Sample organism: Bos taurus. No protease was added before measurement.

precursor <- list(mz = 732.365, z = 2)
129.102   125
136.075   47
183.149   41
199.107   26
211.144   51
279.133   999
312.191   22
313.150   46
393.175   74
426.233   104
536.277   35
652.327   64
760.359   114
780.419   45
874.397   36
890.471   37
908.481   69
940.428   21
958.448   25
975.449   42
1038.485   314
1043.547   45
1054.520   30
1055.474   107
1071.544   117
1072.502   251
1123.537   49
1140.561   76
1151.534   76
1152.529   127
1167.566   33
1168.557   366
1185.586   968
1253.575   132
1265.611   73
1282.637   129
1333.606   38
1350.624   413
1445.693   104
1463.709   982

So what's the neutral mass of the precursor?
In daltons, 1462.715, from (m/z − 1.00728) × 2.

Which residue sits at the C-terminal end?
Y = tyrosine.

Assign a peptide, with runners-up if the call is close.
1. IPTNPEKQYNPY, probability 0.99

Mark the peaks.
136.075 immonium Y, 183.149 a2, 199.107 int. PT, 211.144 b2, 279.133 y2, 312.191 b3, 313.150 int. PTN, 393.175 y3, 426.233 b4, 536.277 b9++, 652.327 b6, 760.359 int. PEKQYN, 780.419 b7, 890.471 b8-H2O, 908.481 b8, 1038.485 y8, 1043.547 a9, 1054.520 b9-NH3, 1071.544 b9, 1152.529 y9, 1167.566 b10-H2O, 1168.557 b10-NH3, 1185.586 b10, 1253.575 y10, 1265.611 b11-NH3, 1282.637 b11, 1333.606 y11-NH3, 1350.624 y11, 1463.709 precursor